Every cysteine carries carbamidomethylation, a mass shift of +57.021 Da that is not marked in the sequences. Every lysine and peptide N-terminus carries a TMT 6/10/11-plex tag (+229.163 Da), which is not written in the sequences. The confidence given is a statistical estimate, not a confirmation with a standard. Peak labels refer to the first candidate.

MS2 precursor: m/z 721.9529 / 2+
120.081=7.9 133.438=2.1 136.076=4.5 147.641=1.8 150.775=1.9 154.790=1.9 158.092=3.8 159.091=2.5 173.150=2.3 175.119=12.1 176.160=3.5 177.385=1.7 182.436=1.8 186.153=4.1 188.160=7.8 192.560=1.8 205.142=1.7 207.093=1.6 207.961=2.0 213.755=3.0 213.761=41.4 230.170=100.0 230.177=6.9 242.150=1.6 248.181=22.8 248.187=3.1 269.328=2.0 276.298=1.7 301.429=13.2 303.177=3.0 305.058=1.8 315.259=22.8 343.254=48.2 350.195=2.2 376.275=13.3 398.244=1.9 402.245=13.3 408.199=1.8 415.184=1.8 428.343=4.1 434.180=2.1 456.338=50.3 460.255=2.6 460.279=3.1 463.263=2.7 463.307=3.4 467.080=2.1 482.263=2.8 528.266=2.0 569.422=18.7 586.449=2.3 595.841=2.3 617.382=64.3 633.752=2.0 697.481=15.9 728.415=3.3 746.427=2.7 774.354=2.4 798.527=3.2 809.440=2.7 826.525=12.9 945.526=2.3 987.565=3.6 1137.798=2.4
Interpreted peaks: 376.275 [y1 +K]; 463.307 [y2 +S]; 617.382 [y4 +PG]; 746.427 [y5 +E]; 987.565 [y7 +IQ]; 343.254 [b1 +L]; 456.338 [b2 +L]; 569.422 [b3 +I]; 697.481 [b4 +Q]; 826.525 [b5 +E]; 728.415 [y5-H2O]; 315.259 [a1]; 428.343 [a2]; 798.527 [a5]; 242.150 [int(IQ)]; 230.170 [whole tag]
Putative IDs:
  LLIQEPGSK (99%)
Monoisotopic mass: 1441.8910 Da
Bonds covered: 7 of 8
Protein: Coiled-coil and C2 domain-containing protein 2A (Cc2d2a, Q8CFW7)
Location: 334-342
Protein's organism: Mus musculus
Precursor neutral mass: 1441.891 Da

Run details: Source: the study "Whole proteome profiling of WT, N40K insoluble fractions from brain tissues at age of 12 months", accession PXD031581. Sampled organism(s): Mus musculus. Sample conditions: run type: fraction series; material: hippocampus; time: 12 months of age; extract: RIPA-insoluble fraction (8 M urea, 2% SDS); tmt mix: wild type and N40K transgenic; fraction: 25. Digestion enzyme: trypsin. The instrument in this experiment was Q Exactive HF; ions were fragmented by HCD.